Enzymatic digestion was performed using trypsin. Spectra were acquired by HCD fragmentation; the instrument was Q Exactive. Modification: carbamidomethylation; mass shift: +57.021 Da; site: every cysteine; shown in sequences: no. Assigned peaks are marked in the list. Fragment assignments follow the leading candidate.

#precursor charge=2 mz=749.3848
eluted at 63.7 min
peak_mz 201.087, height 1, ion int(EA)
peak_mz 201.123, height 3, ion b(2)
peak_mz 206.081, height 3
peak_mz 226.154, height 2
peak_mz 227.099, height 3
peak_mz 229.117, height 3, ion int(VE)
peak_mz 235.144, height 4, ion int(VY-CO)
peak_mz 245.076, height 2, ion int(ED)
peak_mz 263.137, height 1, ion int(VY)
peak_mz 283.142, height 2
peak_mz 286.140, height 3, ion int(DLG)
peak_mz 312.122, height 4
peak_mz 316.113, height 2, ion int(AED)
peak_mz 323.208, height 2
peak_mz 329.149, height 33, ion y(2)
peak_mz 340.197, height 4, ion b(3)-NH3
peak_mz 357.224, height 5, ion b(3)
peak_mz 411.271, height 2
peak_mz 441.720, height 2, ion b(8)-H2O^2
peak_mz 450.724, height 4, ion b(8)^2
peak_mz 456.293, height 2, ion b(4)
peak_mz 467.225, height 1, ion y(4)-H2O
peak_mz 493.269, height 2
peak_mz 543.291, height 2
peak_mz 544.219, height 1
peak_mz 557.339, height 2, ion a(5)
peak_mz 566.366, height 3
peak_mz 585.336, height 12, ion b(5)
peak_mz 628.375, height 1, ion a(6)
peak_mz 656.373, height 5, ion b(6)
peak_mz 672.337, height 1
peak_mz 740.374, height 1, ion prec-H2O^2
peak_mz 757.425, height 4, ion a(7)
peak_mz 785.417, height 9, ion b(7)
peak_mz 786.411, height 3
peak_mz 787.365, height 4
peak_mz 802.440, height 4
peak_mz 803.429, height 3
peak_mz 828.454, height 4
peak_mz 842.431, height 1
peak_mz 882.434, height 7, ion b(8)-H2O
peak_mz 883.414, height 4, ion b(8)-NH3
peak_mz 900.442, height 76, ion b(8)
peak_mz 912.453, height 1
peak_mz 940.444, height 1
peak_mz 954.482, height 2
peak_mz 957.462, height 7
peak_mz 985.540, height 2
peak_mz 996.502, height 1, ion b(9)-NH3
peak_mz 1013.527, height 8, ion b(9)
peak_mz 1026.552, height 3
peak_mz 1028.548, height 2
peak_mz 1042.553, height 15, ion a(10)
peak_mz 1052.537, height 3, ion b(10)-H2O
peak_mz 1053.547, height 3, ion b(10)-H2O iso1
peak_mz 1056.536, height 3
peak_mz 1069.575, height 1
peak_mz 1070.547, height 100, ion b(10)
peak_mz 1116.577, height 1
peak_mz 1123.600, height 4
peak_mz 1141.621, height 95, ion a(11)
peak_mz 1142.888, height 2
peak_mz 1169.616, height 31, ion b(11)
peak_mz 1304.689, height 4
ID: ISRVEAEDLGVYF
Confidence in the match: 99%
Molecular formula: C68H104N16O22
Mass error: +2.6 ppm
Matched intensity: 85%
Cleavages seen: 10 of 12